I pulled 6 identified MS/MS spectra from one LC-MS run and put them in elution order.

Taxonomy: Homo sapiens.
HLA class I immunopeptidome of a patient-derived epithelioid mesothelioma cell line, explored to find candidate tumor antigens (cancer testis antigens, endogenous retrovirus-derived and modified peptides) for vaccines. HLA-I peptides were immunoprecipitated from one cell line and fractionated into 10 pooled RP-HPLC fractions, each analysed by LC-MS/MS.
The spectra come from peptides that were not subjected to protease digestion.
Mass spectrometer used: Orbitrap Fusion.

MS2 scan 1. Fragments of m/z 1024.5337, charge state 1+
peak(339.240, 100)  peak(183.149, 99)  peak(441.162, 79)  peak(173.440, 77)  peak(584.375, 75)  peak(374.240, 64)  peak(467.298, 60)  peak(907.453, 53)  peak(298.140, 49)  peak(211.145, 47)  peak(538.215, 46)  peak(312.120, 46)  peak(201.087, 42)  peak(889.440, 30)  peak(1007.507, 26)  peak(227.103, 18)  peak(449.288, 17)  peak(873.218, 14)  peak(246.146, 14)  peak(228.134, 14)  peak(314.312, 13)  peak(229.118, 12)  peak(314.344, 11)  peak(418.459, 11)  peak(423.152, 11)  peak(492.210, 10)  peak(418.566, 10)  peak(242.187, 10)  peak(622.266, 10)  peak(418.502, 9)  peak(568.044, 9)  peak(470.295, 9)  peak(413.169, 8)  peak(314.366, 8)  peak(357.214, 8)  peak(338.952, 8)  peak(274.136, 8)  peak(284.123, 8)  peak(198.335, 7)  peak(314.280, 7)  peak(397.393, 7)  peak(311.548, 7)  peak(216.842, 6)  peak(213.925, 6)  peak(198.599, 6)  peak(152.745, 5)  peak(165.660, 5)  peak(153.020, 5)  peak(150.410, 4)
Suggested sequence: (-17.03)-QEAEPLKQV (confidence 99%)
Monoisotopic mass: 1023.5237 Da | Error: +2.7 ppm
Explained peaks:
peak(339.240, 100)(internal PLK)  peak(183.149, 99)(unassigned)  peak(441.162, 79)(b4)  peak(173.440, 77)(unassigned)  peak(584.375, 75)(y5)  peak(374.240, 64)(y3)  peak(467.298, 60)(internal PLKQ)  peak(907.453, 53)(b8)  peak(298.140, 49)(internal AEP)  peak(211.145, 47)(unassigned)  peak(538.215, 46)(b5)  peak(312.120, 46)(b3)  peak(201.087, 42)(unassigned)  peak(889.440, 30)(b8-H2O)  peak(1007.507, 26)(precursor-NH3)  peak(227.103, 18)(unassigned)  peak(449.288, 17)(unassigned)  peak(873.218, 14)(unassigned)  peak(246.146, 14)(y2)  peak(228.134, 14)(y2-H2O)  peak(314.312, 13)(unassigned)  peak(229.118, 12)(unassigned)  peak(314.344, 11)(unassigned)  peak(418.459, 11)(unassigned)  peak(423.152, 11)(b4-H2O)  peak(492.210, 10)(unassigned)  peak(418.566, 10)(unassigned)  peak(242.187, 10)(unassigned)  peak(622.266, 10)(unassigned)  peak(418.502, 9)(unassigned)  peak(568.044, 9)(unassigned)  peak(470.295, 9)(y4-NH3)  peak(413.169, 8)(a4)  peak(314.366, 8)(unassigned)  peak(357.214, 8)(unassigned)  peak(338.952, 8)(unassigned)  peak(274.136, 8)(unassigned)  peak(284.123, 8)(a3)  peak(198.335, 7)(unassigned)  peak(314.280, 7)(unassigned)  peak(397.393, 7)(unassigned)  peak(311.548, 7)(unassigned)  peak(216.842, 6)(unassigned)  peak(213.925, 6)(unassigned)  peak(198.599, 6)(unassigned)  peak(152.745, 5)(unassigned)  peak(165.660, 5)(unassigned)  peak(153.020, 5)(unassigned)  peak(150.410, 4)(unassigned)

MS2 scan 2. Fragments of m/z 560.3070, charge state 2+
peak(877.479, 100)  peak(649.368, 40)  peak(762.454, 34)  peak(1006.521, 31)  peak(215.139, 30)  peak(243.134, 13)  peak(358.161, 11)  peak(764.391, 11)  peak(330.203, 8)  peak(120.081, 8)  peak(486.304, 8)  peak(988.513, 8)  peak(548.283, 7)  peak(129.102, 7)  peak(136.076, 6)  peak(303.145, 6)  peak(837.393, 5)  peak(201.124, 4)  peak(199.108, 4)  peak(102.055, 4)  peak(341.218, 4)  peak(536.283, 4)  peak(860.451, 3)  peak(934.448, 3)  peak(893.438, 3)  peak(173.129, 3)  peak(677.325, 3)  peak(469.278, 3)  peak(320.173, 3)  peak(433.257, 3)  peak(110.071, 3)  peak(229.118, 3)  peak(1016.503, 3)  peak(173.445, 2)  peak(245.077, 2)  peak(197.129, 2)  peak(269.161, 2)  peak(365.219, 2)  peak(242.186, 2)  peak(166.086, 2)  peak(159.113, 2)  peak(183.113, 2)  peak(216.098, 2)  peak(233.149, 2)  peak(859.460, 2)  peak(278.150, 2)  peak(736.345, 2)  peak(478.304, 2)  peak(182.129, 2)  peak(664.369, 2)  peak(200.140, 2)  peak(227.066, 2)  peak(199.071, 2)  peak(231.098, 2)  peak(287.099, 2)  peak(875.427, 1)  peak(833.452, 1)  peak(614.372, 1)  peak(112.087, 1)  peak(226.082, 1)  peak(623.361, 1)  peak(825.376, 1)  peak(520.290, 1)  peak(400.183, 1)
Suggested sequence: LEDIYRPTI (confidence 99%)
Monoisotopic mass: 1118.5972 Da | Error: +2.0 ppm
Explained peaks:
peak(877.479, 100)(y7)  peak(649.368, 40)(y5)  peak(762.454, 34)(y6)  peak(1006.521, 31)(y8)  peak(215.139, 30)(a2)  peak(243.134, 13)(b2)  peak(358.161, 11)(b3)  peak(764.391, 11)(unassigned)  peak(330.203, 8)(y3)  peak(120.081, 8)(unassigned)  peak(486.304, 8)(y4)  peak(988.513, 8)(b8)  peak(548.283, 7)(internal DIYR)  peak(129.102, 7)(unassigned)  peak(136.076, 6)(Imm-Y)  peak(303.145, 6)(unassigned)  peak(837.393, 5)(unassigned)  peak(201.124, 4)(internal DI-CO)  peak(199.108, 4)(internal PT)  peak(102.055, 4)(Imm-E)  peak(341.218, 4)(unassigned)  peak(536.283, 4)(unassigned)  peak(860.451, 3)(y7-NH3)  peak(934.448, 3)(unassigned)  peak(893.438, 3)(unassigned)  peak(173.129, 3)(unassigned)  peak(677.325, 3)(unassigned)  peak(469.278, 3)(y4-NH3)  peak(320.173, 3)(internal YR)  peak(433.257, 3)(internal IYR)  peak(110.071, 3)(unassigned)  peak(229.118, 3)(internal DI)  peak(1016.503, 3)(unassigned)  peak(173.445, 2)(unassigned)  peak(245.077, 2)(internal ED)  peak(197.129, 2)(unassigned)  peak(269.161, 2)(unassigned)  peak(365.219, 2)(unassigned)  peak(242.186, 2)(unassigned)  peak(166.086, 2)(unassigned)  peak(159.113, 2)(unassigned)  peak(183.113, 2)(unassigned)  peak(216.098, 2)(unassigned)  peak(233.149, 2)(y2)  peak(859.460, 2)(unassigned)  peak(278.150, 2)(unassigned)  peak(736.345, 2)(unassigned)  peak(478.304, 2)(unassigned)  peak(182.129, 2)(unassigned)  peak(664.369, 2)(unassigned)  peak(200.140, 2)(unassigned)  peak(227.066, 2)(internal ED-H2O)  peak(199.071, 2)(unassigned)  peak(231.098, 2)(unassigned)  peak(287.099, 2)(unassigned)  peak(875.427, 1)(unassigned)  peak(833.452, 1)(unassigned)  peak(614.372, 1)(unassigned)  peak(112.087, 1)(Imm-R-NH3)  peak(226.082, 1)(unassigned)  peak(623.361, 1)(unassigned)  peak(825.376, 1)(unassigned)  peak(520.290, 1)(unassigned)  peak(400.183, 1)(unassigned)

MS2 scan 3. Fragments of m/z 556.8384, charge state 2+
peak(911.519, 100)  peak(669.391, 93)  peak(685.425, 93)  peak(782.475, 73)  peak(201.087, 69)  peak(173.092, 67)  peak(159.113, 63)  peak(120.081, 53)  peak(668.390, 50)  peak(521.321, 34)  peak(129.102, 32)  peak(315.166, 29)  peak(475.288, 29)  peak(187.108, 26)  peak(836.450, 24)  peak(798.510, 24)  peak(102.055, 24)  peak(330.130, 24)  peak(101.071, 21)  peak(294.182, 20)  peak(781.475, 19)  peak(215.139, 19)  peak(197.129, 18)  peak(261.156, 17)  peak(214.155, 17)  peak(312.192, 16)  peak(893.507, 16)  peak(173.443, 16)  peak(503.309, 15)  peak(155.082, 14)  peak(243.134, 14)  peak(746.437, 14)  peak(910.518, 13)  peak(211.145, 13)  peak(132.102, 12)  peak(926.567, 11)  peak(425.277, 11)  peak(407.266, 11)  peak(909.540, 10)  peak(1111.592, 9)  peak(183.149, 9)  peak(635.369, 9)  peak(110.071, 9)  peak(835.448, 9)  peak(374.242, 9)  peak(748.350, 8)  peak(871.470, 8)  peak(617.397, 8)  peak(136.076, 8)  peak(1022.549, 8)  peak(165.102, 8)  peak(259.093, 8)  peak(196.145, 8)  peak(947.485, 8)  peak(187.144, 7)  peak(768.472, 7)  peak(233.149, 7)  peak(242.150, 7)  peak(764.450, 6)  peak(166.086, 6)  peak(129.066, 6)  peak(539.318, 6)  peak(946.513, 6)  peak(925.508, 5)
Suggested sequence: SVQLPITLNK (confidence 99%)
Monoisotopic mass: 1111.6601 Da | Error: +1.9 ppm
Explained peaks:
peak(911.519, 100)(unassigned)  peak(669.391, 93)(unassigned)  peak(685.425, 93)(y6)  peak(782.475, 73)(unassigned)  peak(201.087, 69)(unassigned)  peak(173.092, 67)(unassigned)  peak(159.113, 63)(a2)  peak(120.081, 53)(unassigned)  peak(668.390, 50)(unassigned)  peak(521.321, 34)(unassigned)  peak(129.102, 32)(y1-H2O)  peak(315.166, 29)(b3)  peak(475.288, 29)(y4)  peak(187.108, 26)(b2)  peak(836.450, 24)(unassigned)  peak(798.510, 24)(y7)  peak(102.055, 24)(unassigned)  peak(330.130, 24)(unassigned)  peak(101.071, 21)(Imm-Q)  peak(294.182, 20)(unassigned)  peak(781.475, 19)(unassigned)  peak(215.139, 19)(unassigned)  peak(197.129, 18)(unassigned)  peak(261.156, 17)(y2)  peak(214.155, 17)(unassigned)  peak(312.192, 16)(internal PIT)  peak(893.507, 16)(unassigned)  peak(173.443, 16)(unassigned)  peak(503.309, 15)(unassigned)  peak(155.082, 14)(unassigned)  peak(243.134, 14)(unassigned)  peak(746.437, 14)(unassigned)  peak(910.518, 13)(unassigned)  peak(211.145, 13)(unassigned)  peak(132.102, 12)(unassigned)  peak(926.567, 11)(y8)  peak(425.277, 11)(internal LPIT)  peak(407.266, 11)(unassigned)  peak(909.540, 10)(y8-NH3)  peak(1111.592, 9)(unassigned)  peak(183.149, 9)(unassigned)  peak(635.369, 9)(unassigned)  peak(110.071, 9)(unassigned)  peak(835.448, 9)(unassigned)  peak(374.242, 9)(y3)  peak(748.350, 8)(unassigned)  peak(871.470, 8)(unassigned)  peak(617.397, 8)(unassigned)  peak(136.076, 8)(unassigned)  peak(1022.549, 8)(unassigned)  peak(165.102, 8)(unassigned)  peak(259.093, 8)(unassigned)  peak(196.145, 8)(unassigned)  peak(947.485, 8)(unassigned)  peak(187.144, 7)(unassigned)  peak(768.472, 7)(unassigned)  peak(233.149, 7)(unassigned)  peak(242.150, 7)(unassigned)  peak(764.450, 6)(unassigned)  peak(166.086, 6)(unassigned)  peak(129.066, 6)(unassigned)  peak(539.318, 6)(internal PITLN)  peak(946.513, 6)(unassigned)  peak(925.508, 5)(unassigned)
Apparently also in the isolation window: AEELFARKF/2 at m/z 555.80, with y1 = 166.086, b2 = 201.087, y2 = 294.182, b3 = 330.130, y4 = 521.321, y5 = 668.390, y6 = 781.475, y7 = 910.518

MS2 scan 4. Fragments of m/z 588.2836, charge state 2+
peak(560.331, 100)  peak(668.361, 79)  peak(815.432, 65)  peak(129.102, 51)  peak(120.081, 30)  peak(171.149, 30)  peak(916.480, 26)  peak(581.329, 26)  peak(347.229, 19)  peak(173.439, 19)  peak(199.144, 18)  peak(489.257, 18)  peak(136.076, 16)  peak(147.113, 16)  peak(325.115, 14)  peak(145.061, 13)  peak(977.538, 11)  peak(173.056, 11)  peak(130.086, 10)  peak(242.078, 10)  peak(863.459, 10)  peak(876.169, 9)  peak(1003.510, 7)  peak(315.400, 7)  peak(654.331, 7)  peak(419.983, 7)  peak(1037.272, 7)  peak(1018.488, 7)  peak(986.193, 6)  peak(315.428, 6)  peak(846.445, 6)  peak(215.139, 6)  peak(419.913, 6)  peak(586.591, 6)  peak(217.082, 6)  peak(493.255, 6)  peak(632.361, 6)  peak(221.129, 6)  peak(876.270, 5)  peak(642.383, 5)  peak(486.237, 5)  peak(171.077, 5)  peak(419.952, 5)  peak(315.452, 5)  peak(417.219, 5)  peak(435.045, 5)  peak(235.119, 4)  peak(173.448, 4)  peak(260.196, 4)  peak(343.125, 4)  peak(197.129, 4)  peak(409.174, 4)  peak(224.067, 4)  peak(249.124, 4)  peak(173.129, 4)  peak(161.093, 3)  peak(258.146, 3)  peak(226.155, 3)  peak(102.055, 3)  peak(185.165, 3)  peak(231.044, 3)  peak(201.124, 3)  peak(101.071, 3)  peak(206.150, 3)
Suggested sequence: DGSTFSSFSLK (confidence 99%)
Monoisotopic mass: 1174.5506 Da | Error: +1.7 ppm
Explained peaks:
peak(560.331, 100)(unassigned)  peak(668.361, 79)(y6)  peak(815.432, 65)(y7)  peak(129.102, 51)(y1-H2O)  peak(120.081, 30)(Imm-F)  peak(171.149, 30)(unassigned)  peak(916.480, 26)(y8)  peak(581.329, 26)(y5)  peak(347.229, 19)(y3)  peak(173.439, 19)(unassigned)  peak(199.144, 18)(unassigned)  peak(489.257, 18)(unassigned)  peak(136.076, 16)(unassigned)  peak(147.113, 16)(y1)  peak(325.115, 14)(unassigned)  peak(145.061, 13)(a2)  peak(977.538, 11)(unassigned)  peak(173.056, 11)(b2)  peak(130.086, 10)(y1-NH3)  peak(242.078, 10)(b3-H2O)  peak(863.459, 10)(unassigned)  peak(876.169, 9)(unassigned)  peak(1003.510, 7)(y9)  peak(315.400, 7)(unassigned)  peak(654.331, 7)(unassigned)  peak(419.983, 7)(unassigned)  peak(1037.272, 7)(unassigned)  peak(1018.488, 7)(unassigned)  peak(986.193, 6)(unassigned)  peak(315.428, 6)(unassigned)  peak(846.445, 6)(unassigned)  peak(215.139, 6)(unassigned)  peak(419.913, 6)(unassigned)  peak(586.591, 6)(unassigned)  peak(217.082, 6)(unassigned)  peak(493.255, 6)(y9-H2O++)  peak(632.361, 6)(unassigned)  peak(221.129, 6)(internal TF-CO)  peak(876.270, 5)(unassigned)  peak(642.383, 5)(unassigned)  peak(486.237, 5)(unassigned)  peak(171.077, 5)(unassigned)  peak(419.952, 5)(unassigned)  peak(315.452, 5)(unassigned)  peak(417.219, 5)(unassigned)  peak(435.045, 5)(unassigned)  peak(235.119, 4)(unassigned)  peak(173.448, 4)(unassigned)  peak(260.196, 4)(y2)  peak(343.125, 4)(b4-H2O)  peak(197.129, 4)(unassigned)  peak(409.174, 4)(internal SSFS)  peak(224.067, 4)(unassigned)  peak(249.124, 4)(internal TF)  peak(173.129, 4)(internal SL-CO)  peak(161.093, 3)(unassigned)  peak(258.146, 3)(unassigned)  peak(226.155, 3)(unassigned)  peak(102.055, 3)(unassigned)  peak(185.165, 3)(unassigned)  peak(231.044, 3)(unassigned)  peak(201.124, 3)(internal SL)  peak(101.071, 3)(unassigned)  peak(206.150, 3)(unassigned)

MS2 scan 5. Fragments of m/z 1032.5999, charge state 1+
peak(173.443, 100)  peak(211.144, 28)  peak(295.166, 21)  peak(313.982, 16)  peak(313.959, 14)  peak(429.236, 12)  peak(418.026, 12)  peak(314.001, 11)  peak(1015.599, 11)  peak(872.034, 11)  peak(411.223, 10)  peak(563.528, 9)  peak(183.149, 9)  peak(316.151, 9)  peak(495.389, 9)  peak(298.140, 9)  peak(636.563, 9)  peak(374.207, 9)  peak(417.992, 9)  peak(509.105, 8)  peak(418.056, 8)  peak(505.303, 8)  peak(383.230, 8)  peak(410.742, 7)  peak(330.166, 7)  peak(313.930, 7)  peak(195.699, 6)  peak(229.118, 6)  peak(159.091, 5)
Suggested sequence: VESLVPLYL (confidence 99%)
Monoisotopic mass: 1031.5903 Da | Error: +2.3 ppm
Explained peaks:
peak(173.443, 100)(unassigned)  peak(211.144, 28)(unassigned)  peak(295.166, 21)(y2)  peak(313.982, 16)(unassigned)  peak(313.959, 14)(unassigned)  peak(429.236, 12)(b4)  peak(418.026, 12)(unassigned)  peak(314.001, 11)(unassigned)  peak(1015.599, 11)(unassigned)  peak(872.034, 11)(unassigned)  peak(411.223, 10)(b4-H2O)  peak(563.528, 9)(unassigned)  peak(183.149, 9)(unassigned)  peak(316.151, 9)(b3)  peak(495.389, 9)(unassigned)  peak(298.140, 9)(unassigned)  peak(636.563, 9)(unassigned)  peak(374.207, 9)(unassigned)  peak(417.992, 9)(unassigned)  peak(509.105, 8)(unassigned)  peak(418.056, 8)(unassigned)  peak(505.303, 8)(y4)  peak(383.230, 8)(unassigned)  peak(410.742, 7)(unassigned)  peak(330.166, 7)(unassigned)  peak(313.930, 7)(unassigned)  peak(195.699, 6)(unassigned)  peak(229.118, 6)(b2)  peak(159.091, 5)(unassigned)

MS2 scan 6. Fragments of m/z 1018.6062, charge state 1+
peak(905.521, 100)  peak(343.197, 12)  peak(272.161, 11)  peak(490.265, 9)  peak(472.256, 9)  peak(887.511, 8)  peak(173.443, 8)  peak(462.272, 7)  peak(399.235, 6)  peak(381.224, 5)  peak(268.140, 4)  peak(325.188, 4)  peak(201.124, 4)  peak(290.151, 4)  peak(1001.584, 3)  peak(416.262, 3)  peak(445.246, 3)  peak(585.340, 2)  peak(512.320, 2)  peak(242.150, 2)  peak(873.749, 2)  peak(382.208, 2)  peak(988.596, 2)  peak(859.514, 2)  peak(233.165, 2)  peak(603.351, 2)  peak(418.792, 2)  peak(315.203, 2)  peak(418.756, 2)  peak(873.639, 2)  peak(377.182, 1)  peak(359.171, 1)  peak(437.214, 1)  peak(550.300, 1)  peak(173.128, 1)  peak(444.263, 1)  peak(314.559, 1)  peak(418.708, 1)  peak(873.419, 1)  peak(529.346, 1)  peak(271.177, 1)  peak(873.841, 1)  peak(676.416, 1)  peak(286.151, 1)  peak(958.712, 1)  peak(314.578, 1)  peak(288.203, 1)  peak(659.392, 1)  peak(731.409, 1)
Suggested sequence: SIAAFIQRL (confidence 99%)
Monoisotopic mass: 1017.5971 Da | Error: +1.8 ppm
Explained peaks:
peak(905.521, 100)(unassigned)  peak(343.197, 12)(b4)  peak(272.161, 11)(b3)  peak(490.265, 9)(b5)  peak(472.256, 9)(b5-H2O)  peak(887.511, 8)(b8)  peak(173.443, 8)(unassigned)  peak(462.272, 7)(a5)  peak(399.235, 6)(unassigned)  peak(381.224, 5)(unassigned)  peak(268.140, 4)(unassigned)  peak(325.188, 4)(b4-H2O)  peak(201.124, 4)(b2)  peak(290.151, 4)(internal AAF)  peak(1001.584, 3)(precursor-NH3)  peak(416.262, 3)(y3)  peak(445.246, 3)(unassigned)  peak(585.340, 2)(b6-H2O)  peak(512.320, 2)(y4-NH3)  peak(242.150, 2)(unassigned)  peak(873.749, 2)(unassigned)  peak(382.208, 2)(unassigned)  peak(988.596, 2)(unassigned)  peak(859.514, 2)(a8)  peak(233.165, 2)(unassigned)  peak(603.351, 2)(b6)  peak(418.792, 2)(unassigned)  peak(315.203, 2)(a4)  peak(418.756, 2)(unassigned)  peak(873.639, 2)(unassigned)  peak(377.182, 1)(unassigned)  peak(359.171, 1)(unassigned)  peak(437.214, 1)(unassigned)  peak(550.300, 1)(unassigned)  peak(173.128, 1)(a2)  peak(444.263, 1)(unassigned)  peak(314.559, 1)(unassigned)  peak(418.708, 1)(unassigned)  peak(873.419, 1)(unassigned)  peak(529.346, 1)(y4)  peak(271.177, 1)(unassigned)  peak(873.841, 1)(unassigned)  peak(676.416, 1)(y5)  peak(286.151, 1)(unassigned)  peak(958.712, 1)(unassigned)  peak(314.578, 1)(unassigned)  peak(288.203, 1)(y2)  peak(659.392, 1)(y5-NH3)  peak(731.409, 1)(b7)